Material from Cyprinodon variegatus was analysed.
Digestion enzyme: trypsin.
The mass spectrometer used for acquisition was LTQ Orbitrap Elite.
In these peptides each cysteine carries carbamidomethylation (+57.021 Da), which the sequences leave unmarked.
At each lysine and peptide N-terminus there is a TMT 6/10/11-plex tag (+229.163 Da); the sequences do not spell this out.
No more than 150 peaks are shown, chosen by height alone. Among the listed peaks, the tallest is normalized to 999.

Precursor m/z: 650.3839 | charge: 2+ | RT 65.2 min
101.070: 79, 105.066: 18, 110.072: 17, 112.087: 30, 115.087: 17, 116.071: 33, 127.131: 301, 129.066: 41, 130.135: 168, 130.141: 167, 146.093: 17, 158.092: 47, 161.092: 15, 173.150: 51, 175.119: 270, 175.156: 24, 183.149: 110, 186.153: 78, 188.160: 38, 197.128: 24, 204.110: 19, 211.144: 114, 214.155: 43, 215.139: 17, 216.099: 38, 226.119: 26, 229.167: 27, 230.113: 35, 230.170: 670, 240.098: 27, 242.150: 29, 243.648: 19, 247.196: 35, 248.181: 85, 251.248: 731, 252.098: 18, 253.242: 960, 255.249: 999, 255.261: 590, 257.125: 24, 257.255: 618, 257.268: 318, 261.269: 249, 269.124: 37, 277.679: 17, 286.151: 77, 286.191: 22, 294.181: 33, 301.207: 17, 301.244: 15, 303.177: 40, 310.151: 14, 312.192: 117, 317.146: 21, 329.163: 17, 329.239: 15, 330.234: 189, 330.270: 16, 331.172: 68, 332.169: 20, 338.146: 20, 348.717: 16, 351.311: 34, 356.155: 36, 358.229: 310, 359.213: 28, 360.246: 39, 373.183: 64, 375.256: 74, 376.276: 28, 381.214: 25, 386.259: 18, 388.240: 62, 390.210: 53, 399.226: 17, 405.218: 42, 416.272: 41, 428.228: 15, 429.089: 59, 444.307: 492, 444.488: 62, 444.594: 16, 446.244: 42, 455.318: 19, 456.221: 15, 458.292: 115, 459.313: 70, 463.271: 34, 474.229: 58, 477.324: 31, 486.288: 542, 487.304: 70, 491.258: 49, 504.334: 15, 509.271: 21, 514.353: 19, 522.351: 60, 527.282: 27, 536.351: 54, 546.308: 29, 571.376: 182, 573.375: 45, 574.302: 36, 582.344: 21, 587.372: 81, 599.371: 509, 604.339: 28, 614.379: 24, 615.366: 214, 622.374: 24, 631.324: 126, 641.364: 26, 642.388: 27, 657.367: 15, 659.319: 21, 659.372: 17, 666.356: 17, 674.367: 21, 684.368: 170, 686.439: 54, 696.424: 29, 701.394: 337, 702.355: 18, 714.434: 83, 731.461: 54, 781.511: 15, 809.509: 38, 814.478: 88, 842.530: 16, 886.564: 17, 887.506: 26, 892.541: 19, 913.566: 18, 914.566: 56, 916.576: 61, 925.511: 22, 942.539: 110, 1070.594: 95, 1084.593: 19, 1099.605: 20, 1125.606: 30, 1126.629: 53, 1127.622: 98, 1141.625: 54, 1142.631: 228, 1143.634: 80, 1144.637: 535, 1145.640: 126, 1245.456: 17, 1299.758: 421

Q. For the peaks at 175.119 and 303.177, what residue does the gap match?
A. The separation is 128.058, consistent with glutamine (Q) at residue mass 128.059.

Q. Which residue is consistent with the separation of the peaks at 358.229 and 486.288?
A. They sit 128.059 apart, and that matches glutamine (Q) (residue mass 128.059).

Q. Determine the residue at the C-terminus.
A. That is arginine (R).

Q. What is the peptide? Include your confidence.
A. QQIPITSQR [confident]

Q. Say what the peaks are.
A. {"230.170": "intact tag", "486.288": "b2", "599.371": "b3", "1299.758": "p", "701.394": "y6", "358.229": "b1", "127.131": "tag reporter", "175.119": "y1", "330.234": "a1", "571.376": "a3", "684.368": "y6-NH3", "130.135": "tag reporter", "130.141": "tag reporter", "312.192": "internal PIT", "458.292": "a2", "942.539": "y8", "814.478": "y7", "101.070": "imm Q", "286.151": "y2-NH3", "373.183": "y3-NH3", "474.229": "y4-NH3", "390.210": "y3", "491.258": "y4", "158.092": "y1-NH3", "303.177": "y2", "809.509": "b5", "294.181": "internal PIT-H2O", "112.087": "imm R-NH3", "696.424": "b4", "604.339": "y5", "527.282": "internal PITSQ", "925.511": "y8-NH3", "317.146": "internal TSQ", "582.344": "b3-NH3", "892.541": "b6-H2O", "399.226": "y7-NH3++", "781.511": "a5"}